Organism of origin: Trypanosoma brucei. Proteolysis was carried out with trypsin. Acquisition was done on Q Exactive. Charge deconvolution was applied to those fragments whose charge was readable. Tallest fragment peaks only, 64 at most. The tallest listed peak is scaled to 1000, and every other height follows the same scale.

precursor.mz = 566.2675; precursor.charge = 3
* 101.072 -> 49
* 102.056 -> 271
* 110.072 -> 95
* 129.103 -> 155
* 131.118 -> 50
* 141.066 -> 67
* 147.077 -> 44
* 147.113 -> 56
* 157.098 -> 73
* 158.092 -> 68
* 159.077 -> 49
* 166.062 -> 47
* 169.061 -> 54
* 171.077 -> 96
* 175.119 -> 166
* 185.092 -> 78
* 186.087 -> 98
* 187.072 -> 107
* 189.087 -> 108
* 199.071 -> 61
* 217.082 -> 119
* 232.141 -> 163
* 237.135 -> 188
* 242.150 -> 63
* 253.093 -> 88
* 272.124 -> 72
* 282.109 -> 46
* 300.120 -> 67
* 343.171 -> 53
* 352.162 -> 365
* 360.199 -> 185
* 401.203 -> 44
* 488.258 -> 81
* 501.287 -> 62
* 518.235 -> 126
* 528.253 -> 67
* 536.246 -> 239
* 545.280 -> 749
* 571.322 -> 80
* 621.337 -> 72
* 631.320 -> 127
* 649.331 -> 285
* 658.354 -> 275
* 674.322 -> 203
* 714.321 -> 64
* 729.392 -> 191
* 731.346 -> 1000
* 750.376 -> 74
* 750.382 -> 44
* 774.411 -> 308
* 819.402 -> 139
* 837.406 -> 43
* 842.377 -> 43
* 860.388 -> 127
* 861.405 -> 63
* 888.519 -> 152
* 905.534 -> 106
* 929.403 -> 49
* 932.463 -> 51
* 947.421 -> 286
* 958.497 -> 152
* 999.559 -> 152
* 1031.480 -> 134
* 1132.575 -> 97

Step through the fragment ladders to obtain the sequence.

The precursor appears at m/z 566.2675 with charge 3+; its neutral mass is 1695.781 Da.

Starting from water plus a proton (19.018), the y series reads from the C-terminus:
y1 175.119: +156.101 = R
y2 232.141: +57.022 = G
y3 360.199: +128.058 = Q
y4 488.258: +128.059 = Q
y5 545.280: +57.022 = G
y6 674.322: +129.042 = E
y7 731.346: +57.024 = G
y8 860.388: +129.042 = E
y9 947.421: +87.033 = S
MH+ - last y ion: 749.37 = an unassigned stretch

In the b series, reading runs from the N-terminus and begins at a proton (1.007):
b2 237.135: +236.128 = a gap, perhaps H + V
b3 352.162: +115.027 = D
b5 536.246: +184.084 = a gap, perhaps P + S
b6 649.331: +113.085 = L/I
b7 750.376: +101.045 = T
b8 837.406: +87.030 = S

Combined: <gap 236.128>D<gap 184.084>LTSEGEGQQGR. These steps give only the mass of each gap. Any L could be I.

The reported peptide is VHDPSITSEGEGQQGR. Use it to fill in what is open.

236.128: VH, 236.127 by calculation
184.084: PS, 184.085 by calculation
Its calculated mass is 1695.781 Da, and the precursor gives 1695.781.

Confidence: high, 99%
Assignments: 101.07 imm(Q), 102.06 imm(E), 110.07 imm(H), 157.10 int PS-28, 158.09 y1-17, 159.08 int EG-28, 169.06 int EG-18, 171.08 int TS-18, 175.12 y1, 185.09 int PS, 186.09 int GQ, 187.07 int EG, 189.09 int TS, 199.07 int SE-18, 217.08 int SE, 232.14 y2, 237.14 b2, 253.09 int HD, 282.11 int DPS-18, 300.12 int DPS, 343.17 y3-17, 352.16 b3, 360.20 y3, 488.26 y4, 518.24 b5-18, 528.25 y5-17, 536.25 b5, 545.28 y5, 621.34 a6, 631.32 b6-18, 649.33 b6, 674.32 y6, 714.32 y7-17, 731.35 y7, 750.38 b7, 819.40 b8-18, 837.41 b8, 842.38 y8-18, 860.39 y8, 929.40 y9-18, 947.42 y9